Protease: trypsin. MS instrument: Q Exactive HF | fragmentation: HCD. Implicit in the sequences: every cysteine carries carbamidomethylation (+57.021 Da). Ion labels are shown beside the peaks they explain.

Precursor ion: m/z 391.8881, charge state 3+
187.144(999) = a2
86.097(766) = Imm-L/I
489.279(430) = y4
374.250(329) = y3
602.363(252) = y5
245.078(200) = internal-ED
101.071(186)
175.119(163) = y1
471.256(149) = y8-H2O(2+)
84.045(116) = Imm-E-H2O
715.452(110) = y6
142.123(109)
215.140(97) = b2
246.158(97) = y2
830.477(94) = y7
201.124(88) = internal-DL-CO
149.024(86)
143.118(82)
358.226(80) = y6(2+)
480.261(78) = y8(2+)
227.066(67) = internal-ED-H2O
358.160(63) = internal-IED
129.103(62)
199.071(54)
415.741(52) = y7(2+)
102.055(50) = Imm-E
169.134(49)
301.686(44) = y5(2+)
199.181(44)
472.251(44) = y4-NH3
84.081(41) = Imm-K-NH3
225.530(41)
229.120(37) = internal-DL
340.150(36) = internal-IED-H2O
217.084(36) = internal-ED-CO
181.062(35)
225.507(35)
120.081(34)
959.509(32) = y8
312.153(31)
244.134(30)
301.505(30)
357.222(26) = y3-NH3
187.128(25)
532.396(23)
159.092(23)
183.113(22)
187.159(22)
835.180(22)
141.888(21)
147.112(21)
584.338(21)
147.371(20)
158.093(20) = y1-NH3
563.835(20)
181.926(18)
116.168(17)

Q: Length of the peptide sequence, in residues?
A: Residue count: 10.

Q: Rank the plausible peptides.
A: {"TIEDLLDKAR": "99%"}

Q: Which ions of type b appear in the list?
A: b2.

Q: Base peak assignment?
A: m/z 187.144 represents a2, namely the first 2 residues (TI), charge 1+, minus CO.